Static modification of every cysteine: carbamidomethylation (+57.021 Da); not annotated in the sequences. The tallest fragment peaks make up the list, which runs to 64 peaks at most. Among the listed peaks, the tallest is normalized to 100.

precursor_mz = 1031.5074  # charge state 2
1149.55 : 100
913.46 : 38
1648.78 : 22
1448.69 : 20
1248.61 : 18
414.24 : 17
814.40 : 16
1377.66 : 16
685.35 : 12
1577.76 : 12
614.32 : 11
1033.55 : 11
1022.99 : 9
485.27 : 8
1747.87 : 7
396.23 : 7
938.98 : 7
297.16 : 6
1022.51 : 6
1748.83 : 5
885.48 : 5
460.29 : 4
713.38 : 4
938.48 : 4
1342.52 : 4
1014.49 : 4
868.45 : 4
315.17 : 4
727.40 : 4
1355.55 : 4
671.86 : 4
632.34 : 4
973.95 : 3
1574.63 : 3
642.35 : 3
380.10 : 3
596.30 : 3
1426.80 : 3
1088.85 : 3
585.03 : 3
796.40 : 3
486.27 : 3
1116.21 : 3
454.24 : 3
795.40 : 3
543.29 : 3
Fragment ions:
b3-H2O 297.16
b3 315.17
b4-H2O 396.23
b4 414.24
y4 460.29
b5 485.27
b6-H2O 596.30
b6 614.32
y6 632.34
b7 685.35
y7 795.40
b8-H2O 796.40
b8 814.40
b9 913.46
y17(2+) 938.48
y17(2+) M+1 938.98
precursor-H2O(2+) 1022.51
precursor-NH3(2+) 1022.99
y10 1149.55
y11 1248.61
y12 1377.66
y13 1448.69
y14 1577.76
y15 1648.78
y16 1747.87
Suggested sequence: ADKVAEAEVPEQYGDVVSR (very strong)
Modified residues: none
Molecular formula: C88H140N24O33
Error: -0.6 ppm
Matched intensity: 81%
Backbone bonds with an ion: 11 of 18
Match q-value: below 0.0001
Taxon: Myxococcus xanthus
Precursor neutral mass: 2061.000 Da

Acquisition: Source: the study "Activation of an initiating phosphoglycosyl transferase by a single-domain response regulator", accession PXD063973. Sample: Myxococcus xanthus DK 1622. Conditions of this sample: strain: DK1622 background; material: cells. The peptides come from proteins digested with trypsin. For these measurements the instrument was Orbitrap Exploris 480 and fragmentation was done by HCD.